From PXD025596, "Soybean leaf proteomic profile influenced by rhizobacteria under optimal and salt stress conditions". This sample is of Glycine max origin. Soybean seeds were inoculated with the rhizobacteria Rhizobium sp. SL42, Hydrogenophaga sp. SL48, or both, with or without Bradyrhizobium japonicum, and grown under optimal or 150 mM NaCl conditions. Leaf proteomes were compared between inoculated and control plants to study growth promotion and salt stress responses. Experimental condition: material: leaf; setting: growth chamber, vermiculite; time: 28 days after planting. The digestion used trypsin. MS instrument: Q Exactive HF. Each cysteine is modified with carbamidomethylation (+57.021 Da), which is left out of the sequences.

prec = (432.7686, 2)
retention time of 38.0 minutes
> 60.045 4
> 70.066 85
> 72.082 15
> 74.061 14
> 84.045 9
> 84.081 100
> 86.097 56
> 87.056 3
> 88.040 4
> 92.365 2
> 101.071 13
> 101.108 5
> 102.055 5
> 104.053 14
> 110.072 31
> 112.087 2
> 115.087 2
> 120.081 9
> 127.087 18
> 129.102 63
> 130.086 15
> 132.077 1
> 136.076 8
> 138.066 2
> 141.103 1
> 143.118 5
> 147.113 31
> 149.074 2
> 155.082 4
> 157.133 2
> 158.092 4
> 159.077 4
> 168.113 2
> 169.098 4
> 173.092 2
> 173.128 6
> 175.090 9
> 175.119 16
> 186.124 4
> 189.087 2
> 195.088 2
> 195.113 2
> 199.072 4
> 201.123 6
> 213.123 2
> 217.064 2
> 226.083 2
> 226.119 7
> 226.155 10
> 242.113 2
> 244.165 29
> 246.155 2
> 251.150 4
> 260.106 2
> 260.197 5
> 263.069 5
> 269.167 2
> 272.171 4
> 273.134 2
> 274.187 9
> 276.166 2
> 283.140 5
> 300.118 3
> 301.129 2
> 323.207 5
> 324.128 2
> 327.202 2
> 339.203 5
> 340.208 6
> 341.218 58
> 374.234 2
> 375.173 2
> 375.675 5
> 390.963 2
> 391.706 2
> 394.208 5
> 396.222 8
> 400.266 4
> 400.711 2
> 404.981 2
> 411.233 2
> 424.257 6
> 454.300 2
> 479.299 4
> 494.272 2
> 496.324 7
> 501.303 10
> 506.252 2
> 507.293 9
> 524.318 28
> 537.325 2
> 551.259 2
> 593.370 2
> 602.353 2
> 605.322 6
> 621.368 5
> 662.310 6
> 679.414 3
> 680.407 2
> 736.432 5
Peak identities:
y1 +K: 147.113
y2 +P: 244.165
y3 +P: 341.218
y4 +L: 454.300
y6 +PQ: 679.414
y6++: 340.208
y7 +G: 736.432
b2 +KG: 186.124
b4 +PQ: 411.233
b5 +L: 524.318
b6 +P: 621.368
y1-H2O: 129.102
y1-NH3: 130.086
y2-H2O: 226.155
y3-H2O: 323.207
b2-H2O: 168.113
b2-NH3: 169.098
b4-NH3: 394.208
b5-NH3: 507.293
a1: 101.108
a5: 496.324
prec-NH3++: 424.257
int GPQ: 283.140
int PQL: 339.203
int GPQL: 396.222
immonium P: 70.066
immonium Q-NH3: 84.045
immonium K-NH3: 84.081
immonium L/I: 86.097
immonium Q: 101.071
Match: KGPQLPPK
How sure: very strong, 99%
PTMs: none | Calculated monoisotopic mass: 863.5229 Da | Error: -0.3 ppm | Bonds covered: 6 of 7